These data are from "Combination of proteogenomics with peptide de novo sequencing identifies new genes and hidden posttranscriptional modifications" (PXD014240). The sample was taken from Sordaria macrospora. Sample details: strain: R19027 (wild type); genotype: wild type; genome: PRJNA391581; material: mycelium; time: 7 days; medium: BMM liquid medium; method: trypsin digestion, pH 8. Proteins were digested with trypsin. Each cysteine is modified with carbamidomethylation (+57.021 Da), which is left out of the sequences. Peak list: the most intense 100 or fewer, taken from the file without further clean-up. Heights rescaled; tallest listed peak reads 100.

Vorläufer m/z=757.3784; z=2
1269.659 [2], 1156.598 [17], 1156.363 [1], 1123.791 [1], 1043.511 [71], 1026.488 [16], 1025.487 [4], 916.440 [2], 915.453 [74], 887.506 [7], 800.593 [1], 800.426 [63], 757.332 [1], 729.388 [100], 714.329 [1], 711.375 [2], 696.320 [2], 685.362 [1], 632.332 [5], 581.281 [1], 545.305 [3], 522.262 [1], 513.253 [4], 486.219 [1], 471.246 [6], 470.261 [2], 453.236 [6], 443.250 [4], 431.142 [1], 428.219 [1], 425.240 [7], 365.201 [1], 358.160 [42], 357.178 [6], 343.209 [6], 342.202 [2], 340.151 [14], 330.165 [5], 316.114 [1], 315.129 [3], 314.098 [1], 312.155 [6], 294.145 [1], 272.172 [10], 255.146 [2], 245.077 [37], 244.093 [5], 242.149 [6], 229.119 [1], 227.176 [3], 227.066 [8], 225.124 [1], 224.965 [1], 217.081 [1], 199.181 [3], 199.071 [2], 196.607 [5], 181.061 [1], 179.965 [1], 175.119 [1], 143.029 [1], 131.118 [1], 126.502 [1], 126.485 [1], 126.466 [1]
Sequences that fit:
  EDLLQDAPSTTAPR, 99%
Modified residues: none; Error: +0.2 ppm; Cleavages seen: 11 of 13; Protein match: MON2 protein (SMACR_03354, A0A8S8ZKV0); Stretches of unproven order: E1-D2
What each peak is: 729.39 -> y(7), 915.45 -> y(9), 1043.51 -> y(10), 800.43 -> y(8), 358.16 -> b(3), 245.08 -> b(2), 1156.60 -> y(11), 1026.49 -> y(10)-NH3, 340.15 -> b(3)-H2O, 272.17 -> y(2), 227.07 -> b(2)-H2O, 453.24 -> b(4)-H2O, 242.15 -> LQ internal, 357.18 -> LQD internal, 471.25 -> b(4), 343.21 -> y(3), 330.17 -> a(3), 632.33 -> y(6), 244.09 -> QD internal, 513.25 -> y(10)-H2O²⁺, 443.25 -> a(4), 315.13 -> QDA internal, 199.18 -> LL-CO internal, 545.31 -> y(5), 227.18 -> LL internal, 255.15 -> y(2)-NH3, 696.32 -> b(6)-H2O, 711.38 -> y(7)-H2O, 470.26 -> DLLQ internal, 342.20 -> DLL internal, 229.12 -> DL internal, 175.12 -> y(1), 714.33 -> b(6), 522.26 -> y(10)²⁺, 217.08 -> a(2), 365.20 -> y(7)²⁺